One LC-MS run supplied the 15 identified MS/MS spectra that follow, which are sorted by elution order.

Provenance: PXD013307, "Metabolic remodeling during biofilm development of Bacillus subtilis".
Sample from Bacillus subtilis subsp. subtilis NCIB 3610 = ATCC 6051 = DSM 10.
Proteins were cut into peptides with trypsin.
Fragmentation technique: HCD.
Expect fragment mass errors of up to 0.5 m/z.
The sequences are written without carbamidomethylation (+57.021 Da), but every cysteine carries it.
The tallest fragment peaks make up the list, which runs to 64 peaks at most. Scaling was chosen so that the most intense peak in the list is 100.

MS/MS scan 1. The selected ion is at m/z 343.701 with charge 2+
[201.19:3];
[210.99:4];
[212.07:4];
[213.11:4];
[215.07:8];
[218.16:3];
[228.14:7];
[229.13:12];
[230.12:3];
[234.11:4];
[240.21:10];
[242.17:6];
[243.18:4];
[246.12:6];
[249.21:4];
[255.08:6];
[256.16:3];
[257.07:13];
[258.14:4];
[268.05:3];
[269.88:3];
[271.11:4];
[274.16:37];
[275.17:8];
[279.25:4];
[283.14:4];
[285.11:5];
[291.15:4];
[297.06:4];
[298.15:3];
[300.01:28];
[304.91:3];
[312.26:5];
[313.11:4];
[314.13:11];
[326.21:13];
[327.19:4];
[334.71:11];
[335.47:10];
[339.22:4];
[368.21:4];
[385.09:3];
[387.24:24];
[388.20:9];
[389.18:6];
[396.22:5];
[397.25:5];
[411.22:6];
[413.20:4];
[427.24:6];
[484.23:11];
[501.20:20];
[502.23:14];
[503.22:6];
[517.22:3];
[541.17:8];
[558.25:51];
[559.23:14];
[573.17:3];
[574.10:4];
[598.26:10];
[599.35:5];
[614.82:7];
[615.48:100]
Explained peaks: y2-NH3 (257.07), y2 (274.16), b4 (300.01), prec-H2O²⁺ (334.71), y3 (387.24), y3 13C (388.20), b5 (413.20), y4-NH3 or a6 (484.23), y4 (501.20), y5 (558.25), y5 13C (559.23), y6-NH3 (598.26), y6-NH3 13C (599.35), y6 (615.48)
Top candidate: AGGNIVR - 0.99

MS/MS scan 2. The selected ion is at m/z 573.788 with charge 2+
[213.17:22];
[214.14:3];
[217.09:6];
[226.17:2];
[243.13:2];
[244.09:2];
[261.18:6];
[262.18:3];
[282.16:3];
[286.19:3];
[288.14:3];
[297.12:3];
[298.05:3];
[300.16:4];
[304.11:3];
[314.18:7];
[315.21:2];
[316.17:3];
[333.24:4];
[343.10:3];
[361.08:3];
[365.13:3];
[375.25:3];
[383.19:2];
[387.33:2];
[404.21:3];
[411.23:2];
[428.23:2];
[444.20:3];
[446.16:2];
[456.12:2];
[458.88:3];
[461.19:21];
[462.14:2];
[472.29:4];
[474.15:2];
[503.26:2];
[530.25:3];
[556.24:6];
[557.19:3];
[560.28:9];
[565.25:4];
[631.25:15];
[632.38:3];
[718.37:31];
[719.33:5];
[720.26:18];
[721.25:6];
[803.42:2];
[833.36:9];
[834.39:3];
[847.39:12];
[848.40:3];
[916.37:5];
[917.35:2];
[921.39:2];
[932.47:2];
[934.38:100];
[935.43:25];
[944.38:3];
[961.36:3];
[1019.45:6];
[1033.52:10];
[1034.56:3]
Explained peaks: a3 (286.19), b3-NH3 (297.12), b3 (314.18), y3 (375.25), y4 (503.26), y5 (560.28), y6 (720.26), y6 13C (721.25), y7 (833.36), y7 13C (834.39), y8 (961.36)
Top candidate: ANQLCGQLSR - 0.90

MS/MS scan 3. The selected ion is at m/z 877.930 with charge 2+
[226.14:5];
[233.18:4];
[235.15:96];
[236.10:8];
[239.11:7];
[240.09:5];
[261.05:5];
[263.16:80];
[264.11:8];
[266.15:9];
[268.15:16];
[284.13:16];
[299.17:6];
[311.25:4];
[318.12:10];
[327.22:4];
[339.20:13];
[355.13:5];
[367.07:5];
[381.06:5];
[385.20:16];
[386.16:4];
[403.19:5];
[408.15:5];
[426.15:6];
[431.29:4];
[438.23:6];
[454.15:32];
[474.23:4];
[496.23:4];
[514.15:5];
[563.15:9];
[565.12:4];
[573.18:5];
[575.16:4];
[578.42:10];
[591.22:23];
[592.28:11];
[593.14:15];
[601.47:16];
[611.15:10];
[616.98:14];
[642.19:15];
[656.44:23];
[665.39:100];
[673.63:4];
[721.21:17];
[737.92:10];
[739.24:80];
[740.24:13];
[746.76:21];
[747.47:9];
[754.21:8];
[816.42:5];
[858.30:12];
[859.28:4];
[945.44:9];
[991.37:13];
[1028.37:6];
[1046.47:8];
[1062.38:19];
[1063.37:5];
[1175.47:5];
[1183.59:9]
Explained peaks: a2 (235.15), b2 (263.16), y2-H2O (266.15), y2 (284.13), y3-H2O (367.07), y3 (385.20), y3 13C (386.16), b3-H2O (408.15), b3 (426.15), y4 (514.15), b5-NH3 (563.15), y12²⁺ (616.98), y6 (642.19), y13-H2O²⁺ (656.44), y13²⁺ (665.39), y7-H2O (721.21), y14-H2O²⁺ (737.92), y7 (739.24), y7 13C (740.24), y14²⁺ (746.76), y8-H2O (858.30), y9 (991.37), y10 (1062.38), y10 13C (1063.37), y11 (1175.47)
Top candidate: VYYPGLADHPGAETHK - 0.99

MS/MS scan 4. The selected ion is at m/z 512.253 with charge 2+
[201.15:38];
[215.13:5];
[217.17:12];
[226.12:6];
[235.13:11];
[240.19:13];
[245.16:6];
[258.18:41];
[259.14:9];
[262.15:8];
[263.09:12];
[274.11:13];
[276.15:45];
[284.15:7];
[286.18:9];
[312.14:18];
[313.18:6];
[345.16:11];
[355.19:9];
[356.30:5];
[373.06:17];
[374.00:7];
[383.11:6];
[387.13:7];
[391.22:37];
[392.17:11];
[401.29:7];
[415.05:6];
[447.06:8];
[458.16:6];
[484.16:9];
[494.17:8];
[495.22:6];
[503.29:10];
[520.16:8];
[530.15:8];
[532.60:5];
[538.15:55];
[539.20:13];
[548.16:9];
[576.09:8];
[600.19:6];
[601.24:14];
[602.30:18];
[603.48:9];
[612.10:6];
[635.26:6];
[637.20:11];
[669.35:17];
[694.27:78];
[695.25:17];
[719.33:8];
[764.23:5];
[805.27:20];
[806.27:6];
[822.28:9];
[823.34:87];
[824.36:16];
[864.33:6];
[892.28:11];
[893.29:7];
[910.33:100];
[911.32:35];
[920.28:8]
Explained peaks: b2 (201.15), y2 (276.15), b3-H2O (312.14), b4 (387.13), y3 (391.22), y3 13C (392.17), a5 (458.16), prec-H2O²⁺ (503.29), y4-H2O (520.16), y4 (538.15), y4 13C (539.20), y5 (637.20), y6 (694.27), y6 13C (695.25), y7 (823.34), y7 13C (824.36), y8 (910.33), y8 13C (911.32)
Top candidate: LSEGVFDEK - 0.99

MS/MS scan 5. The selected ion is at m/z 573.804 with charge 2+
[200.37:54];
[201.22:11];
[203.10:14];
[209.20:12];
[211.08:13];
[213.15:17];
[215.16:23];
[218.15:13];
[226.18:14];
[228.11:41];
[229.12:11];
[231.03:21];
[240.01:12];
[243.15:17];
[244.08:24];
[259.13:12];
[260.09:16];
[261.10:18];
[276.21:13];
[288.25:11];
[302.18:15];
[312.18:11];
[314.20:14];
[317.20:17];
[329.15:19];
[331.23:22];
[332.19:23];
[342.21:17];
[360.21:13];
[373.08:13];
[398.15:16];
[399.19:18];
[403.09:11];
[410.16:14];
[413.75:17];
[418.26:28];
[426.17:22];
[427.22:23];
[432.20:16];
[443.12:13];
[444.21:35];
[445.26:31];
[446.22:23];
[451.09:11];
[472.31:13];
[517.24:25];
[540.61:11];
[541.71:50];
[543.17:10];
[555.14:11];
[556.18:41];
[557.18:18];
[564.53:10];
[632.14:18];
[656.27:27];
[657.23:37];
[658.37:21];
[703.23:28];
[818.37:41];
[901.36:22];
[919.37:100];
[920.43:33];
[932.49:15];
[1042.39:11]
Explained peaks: b2-NH3 (211.08), b2 (228.11), y2-NH3 (243.15), y5²⁺ (259.13), y2 (260.09), b3-NH3 (312.18), y3-NH3 (314.20), b3 (329.15), y3 (331.23), y4 (418.26), b4-H2O (426.17), b4-NH3 (427.22), b4 (444.21), y5 (517.24), y7 (703.23), y8 (818.37), y9 (919.37), y9 13C (920.43)
Top candidate: NLTDADVSALK - 0.99

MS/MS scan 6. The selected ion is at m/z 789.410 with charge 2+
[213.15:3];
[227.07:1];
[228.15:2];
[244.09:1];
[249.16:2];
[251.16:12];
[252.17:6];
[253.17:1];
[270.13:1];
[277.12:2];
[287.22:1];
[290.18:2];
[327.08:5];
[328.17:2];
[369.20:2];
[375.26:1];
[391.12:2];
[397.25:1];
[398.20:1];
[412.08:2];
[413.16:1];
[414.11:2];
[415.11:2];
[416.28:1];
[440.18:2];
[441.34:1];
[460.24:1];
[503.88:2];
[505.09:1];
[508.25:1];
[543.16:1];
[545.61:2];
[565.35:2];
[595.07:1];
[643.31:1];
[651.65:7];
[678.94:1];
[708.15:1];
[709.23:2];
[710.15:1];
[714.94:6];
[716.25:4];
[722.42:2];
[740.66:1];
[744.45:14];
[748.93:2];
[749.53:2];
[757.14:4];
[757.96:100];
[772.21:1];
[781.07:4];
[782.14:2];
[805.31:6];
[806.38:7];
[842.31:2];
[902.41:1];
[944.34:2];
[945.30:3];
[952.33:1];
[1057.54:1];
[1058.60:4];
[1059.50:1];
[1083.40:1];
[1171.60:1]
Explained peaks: y3-NH3 (415.11), y10²⁺ (651.65), y6 (805.31)
Top candidate: M(ox)ENLLRPIYQER - 0.90

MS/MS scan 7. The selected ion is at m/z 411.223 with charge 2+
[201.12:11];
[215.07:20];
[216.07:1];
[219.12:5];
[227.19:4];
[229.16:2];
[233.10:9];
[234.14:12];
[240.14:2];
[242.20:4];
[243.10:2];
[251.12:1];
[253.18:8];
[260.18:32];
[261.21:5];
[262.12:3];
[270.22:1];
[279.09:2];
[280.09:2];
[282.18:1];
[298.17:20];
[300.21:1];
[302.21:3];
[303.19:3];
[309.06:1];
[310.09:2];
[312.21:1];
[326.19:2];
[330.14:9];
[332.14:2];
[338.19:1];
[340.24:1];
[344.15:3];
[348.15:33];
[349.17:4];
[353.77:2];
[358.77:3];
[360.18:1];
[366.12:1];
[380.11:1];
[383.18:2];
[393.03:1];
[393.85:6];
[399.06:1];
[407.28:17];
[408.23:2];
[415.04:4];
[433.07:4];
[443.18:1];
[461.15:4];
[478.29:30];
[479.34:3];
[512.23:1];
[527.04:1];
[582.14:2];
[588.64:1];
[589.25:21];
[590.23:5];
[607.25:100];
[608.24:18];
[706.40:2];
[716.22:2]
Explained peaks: b2 (215.07), y2-H2O (242.20), y2 (260.18), b3 (344.15), y6²⁺ (353.77), y3 (407.28), y3 13C (408.23), b4 (415.04), y4 (478.29), y4 13C (479.34), y5-H2O (589.25), y5 (607.25), y5 13C (608.24)
Top candidate: DVEAFLK - 0.99

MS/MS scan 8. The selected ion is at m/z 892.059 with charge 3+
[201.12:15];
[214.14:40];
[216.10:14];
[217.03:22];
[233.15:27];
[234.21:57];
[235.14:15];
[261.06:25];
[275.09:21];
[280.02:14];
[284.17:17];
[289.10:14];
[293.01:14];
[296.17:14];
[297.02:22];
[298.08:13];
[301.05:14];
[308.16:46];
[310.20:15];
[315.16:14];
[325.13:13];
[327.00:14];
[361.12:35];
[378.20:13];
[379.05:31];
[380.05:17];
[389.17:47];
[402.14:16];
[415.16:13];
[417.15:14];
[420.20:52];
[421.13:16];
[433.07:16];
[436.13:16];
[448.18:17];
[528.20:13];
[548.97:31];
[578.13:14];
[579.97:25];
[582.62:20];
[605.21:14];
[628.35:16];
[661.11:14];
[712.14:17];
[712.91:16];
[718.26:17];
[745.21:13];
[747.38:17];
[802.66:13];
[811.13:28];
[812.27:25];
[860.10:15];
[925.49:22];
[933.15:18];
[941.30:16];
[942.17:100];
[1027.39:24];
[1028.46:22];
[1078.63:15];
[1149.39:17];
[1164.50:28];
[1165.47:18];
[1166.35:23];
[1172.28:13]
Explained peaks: b2 (214.14), y2-H2O (216.10), y2 (234.21), b3 (361.12), y3-H2O (402.14), y3 (420.20), y3 13C (421.13), y4 (548.97), y5 (712.14), y15²⁺ (941.30), y8 (1027.39), y9 (1164.50), y9 13C (1165.47)
Top candidate: NVM(ox)CASNPYQSEIHSEVYEWSK - 0.99

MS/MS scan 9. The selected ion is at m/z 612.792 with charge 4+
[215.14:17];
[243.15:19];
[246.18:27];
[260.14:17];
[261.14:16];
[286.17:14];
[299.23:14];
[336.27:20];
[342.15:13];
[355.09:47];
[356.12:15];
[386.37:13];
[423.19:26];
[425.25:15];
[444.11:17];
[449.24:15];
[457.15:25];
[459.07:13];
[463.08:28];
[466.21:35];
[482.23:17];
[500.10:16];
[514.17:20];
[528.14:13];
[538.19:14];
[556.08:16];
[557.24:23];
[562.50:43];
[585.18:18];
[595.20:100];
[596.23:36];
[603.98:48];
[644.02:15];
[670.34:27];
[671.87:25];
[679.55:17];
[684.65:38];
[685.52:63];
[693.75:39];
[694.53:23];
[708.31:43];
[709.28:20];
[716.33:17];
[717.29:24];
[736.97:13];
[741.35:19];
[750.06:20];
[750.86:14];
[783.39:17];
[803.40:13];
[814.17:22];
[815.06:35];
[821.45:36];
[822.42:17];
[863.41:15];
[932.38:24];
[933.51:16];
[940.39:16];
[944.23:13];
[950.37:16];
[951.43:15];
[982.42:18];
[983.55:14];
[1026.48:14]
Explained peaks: y2-NH3 (243.15), y2 (260.14), b3 (355.09), b3 13C (356.12), y3 (423.19), y4 (538.19), y5 (595.20), y5 13C (596.23), b12²⁺ (693.75), y6 (708.31), y6 13C (709.28), b13-H2O²⁺ (741.35), y7-H2O (803.40), y7 (821.45), y7 13C (822.42), b8 (944.23)
Top candidate: GHCPHMSHPDETIQLIGDYLK - 0.99

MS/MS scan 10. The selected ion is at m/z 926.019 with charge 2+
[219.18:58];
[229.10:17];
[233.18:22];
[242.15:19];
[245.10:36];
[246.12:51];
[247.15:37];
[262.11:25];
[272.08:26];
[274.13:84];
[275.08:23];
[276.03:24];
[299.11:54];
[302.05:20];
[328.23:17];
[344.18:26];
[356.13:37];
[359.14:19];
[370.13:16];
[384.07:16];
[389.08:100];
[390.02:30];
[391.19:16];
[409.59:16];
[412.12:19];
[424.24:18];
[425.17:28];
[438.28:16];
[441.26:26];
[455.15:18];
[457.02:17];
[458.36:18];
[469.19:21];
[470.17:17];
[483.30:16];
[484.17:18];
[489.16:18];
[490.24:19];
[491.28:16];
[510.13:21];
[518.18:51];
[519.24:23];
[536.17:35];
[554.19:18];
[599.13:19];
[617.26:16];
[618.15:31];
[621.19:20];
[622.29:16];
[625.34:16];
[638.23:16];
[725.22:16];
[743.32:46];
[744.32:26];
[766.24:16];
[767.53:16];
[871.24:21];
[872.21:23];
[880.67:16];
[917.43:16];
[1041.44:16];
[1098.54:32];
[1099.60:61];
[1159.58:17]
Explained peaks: b3 (299.11), y3 (359.14), a4 (384.07), b4 (412.12), y4-NH3 (441.26), a5 (455.15), y4 (458.36), b5 (483.30), b6-H2O (536.17), b6 (554.19), b7 (625.34), y7 (743.32), y7 13C (744.32), y8 (871.24), y10 (1041.44), y11 (1098.54)
Top candidate: GLQLAAAQGGIQPGMVAIR - 0.99

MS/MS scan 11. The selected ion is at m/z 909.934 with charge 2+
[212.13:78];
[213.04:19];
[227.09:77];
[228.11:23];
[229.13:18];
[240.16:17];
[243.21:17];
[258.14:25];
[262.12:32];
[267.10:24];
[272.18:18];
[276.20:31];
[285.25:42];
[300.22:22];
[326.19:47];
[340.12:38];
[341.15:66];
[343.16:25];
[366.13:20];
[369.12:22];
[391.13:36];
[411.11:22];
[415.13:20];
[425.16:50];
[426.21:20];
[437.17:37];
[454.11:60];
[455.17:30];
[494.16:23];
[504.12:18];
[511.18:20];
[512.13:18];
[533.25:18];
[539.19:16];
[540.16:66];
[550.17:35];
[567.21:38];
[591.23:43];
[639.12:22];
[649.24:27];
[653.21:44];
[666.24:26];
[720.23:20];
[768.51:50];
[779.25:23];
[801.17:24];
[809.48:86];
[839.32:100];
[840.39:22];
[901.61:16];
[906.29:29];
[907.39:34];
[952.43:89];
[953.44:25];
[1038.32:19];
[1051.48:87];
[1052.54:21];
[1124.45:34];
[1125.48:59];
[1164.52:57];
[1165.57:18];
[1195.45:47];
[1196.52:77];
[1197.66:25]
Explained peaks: y2-H2O (258.14), b3-H2O (267.10), y2 (276.20), b3 (285.25), y3 (391.13), b5-NH3 (494.16), y4 (504.12), b5 (511.18), y5 (591.23), y6 (720.23), y7 (906.29), y9 (1124.45), y10 (1195.45)
Top candidate: GINPEIASMWESLDEK - 0.90

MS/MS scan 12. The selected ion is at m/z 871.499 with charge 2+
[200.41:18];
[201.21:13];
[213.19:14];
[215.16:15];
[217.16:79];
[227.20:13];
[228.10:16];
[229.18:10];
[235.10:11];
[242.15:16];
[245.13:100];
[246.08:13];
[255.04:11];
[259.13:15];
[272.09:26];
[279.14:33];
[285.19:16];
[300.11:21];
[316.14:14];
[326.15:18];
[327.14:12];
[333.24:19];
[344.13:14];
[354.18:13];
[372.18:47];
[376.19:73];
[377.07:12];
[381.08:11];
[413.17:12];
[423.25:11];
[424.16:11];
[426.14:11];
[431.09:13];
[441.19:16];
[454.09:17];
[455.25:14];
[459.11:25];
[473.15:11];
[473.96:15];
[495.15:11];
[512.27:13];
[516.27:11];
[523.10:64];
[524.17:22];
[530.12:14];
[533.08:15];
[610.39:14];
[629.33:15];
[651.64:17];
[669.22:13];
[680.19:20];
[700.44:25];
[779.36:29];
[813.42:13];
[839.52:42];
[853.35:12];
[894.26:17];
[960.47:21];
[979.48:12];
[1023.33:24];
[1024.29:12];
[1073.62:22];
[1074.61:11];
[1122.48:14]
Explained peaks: b3 (242.15), y3-H2O (354.18), y3 (372.18), a5 (413.17), b5-H2O (423.25), b5-NH3 (424.16), b5 (441.19), y4 (473.15), y5-H2O (512.27), y6 (629.33), b7 (669.22), y7 (700.44), y8 (813.42), y9 (960.47), y10 (1073.62), y10 13C (1074.61)
Top candidate: GLAQADIIFIAVGTPQK - 0.99

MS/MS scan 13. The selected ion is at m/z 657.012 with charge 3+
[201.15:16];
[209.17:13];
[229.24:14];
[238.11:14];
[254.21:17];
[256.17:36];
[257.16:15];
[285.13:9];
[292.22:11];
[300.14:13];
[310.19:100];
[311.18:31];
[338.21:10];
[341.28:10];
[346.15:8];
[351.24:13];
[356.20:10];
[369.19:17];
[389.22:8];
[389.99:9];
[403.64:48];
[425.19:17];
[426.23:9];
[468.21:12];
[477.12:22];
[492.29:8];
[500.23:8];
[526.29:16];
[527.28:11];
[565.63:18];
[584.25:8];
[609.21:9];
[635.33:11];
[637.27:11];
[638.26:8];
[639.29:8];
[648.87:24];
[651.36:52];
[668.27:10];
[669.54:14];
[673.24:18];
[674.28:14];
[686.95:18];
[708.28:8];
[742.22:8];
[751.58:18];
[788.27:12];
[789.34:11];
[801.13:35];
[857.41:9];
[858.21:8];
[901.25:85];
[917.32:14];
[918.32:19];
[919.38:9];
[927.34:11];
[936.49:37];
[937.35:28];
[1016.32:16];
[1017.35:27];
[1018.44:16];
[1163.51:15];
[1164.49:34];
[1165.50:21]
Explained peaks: y3 (425.19), b10²⁺ (526.29), y11²⁺ (565.63), y5 (635.33), prec-H2O³⁺ (651.36), y8 (918.32)
Top candidate: VEMIFGYPGGAVLPIYDK - 0.90

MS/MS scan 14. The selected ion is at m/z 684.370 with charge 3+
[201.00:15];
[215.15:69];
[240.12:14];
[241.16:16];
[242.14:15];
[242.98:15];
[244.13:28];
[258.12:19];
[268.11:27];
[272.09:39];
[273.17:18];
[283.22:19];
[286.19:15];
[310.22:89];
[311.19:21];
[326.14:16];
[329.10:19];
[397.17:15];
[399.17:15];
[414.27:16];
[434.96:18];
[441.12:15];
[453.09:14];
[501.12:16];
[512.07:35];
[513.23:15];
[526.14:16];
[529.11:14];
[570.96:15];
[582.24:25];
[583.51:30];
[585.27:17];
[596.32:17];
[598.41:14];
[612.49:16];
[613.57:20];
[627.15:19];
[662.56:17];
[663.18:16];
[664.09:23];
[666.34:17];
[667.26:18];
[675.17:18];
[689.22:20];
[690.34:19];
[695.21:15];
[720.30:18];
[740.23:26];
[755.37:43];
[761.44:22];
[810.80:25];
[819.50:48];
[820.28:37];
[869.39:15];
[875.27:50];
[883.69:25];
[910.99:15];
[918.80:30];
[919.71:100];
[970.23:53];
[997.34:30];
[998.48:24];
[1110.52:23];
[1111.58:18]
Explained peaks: b2 (215.15), a3 (258.12), b3-H2O (268.11), b5²⁺ (272.09), b3 (286.19), y2 (310.22), b4-NH3 (397.17), b4 (414.27), y4 (512.07), y4 13C (513.23), b5-NH3 (526.14), b11-H2O²⁺ or y15-H2O³⁺ (583.51), b6-H2O (596.32), y10²⁺ (612.49), y5 (627.15), y11²⁺ (663.18), y6 (740.23), y13²⁺ (755.37), y14²⁺ (819.50), y15²⁺ (883.69), y16²⁺ (918.80), y8 (997.34), y8 13C (998.48), y9 (1110.52), y9 13C (1111.58)
Top candidate: LTAQEALTLIEKLDSDYK - 0.99

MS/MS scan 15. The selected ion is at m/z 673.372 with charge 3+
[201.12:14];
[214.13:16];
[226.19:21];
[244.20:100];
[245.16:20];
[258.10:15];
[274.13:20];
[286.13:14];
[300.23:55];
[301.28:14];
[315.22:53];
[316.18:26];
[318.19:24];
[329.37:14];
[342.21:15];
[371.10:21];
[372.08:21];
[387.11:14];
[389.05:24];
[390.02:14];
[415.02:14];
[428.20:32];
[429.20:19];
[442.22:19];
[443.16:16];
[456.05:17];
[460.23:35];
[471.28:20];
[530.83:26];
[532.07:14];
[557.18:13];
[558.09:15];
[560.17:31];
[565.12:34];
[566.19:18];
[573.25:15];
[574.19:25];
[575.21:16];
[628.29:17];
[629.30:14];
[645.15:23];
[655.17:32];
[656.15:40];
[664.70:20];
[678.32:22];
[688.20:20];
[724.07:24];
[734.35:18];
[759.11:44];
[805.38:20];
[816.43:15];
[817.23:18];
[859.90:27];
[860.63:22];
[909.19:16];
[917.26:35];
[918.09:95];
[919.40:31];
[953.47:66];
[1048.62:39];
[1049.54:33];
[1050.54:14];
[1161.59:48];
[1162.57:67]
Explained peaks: y2-H2O (226.19), y2 (244.20), b3 (300.23), y3 (315.22), b4 (387.11), y4 (428.20), y8²⁺ (460.23), y5 (565.12), b6 (573.25), y6 (678.32), y12²⁺ (688.20), y14²⁺ (759.11), y15²⁺ (816.43), y16²⁺ (859.90), y17²⁺ (917.26), y8 (919.40), y18²⁺ (953.47), y9 (1048.62), y9 13C (1049.54), y10 (1161.59)
Top candidate: LADSDAANVIEQLLHIAPK - 0.99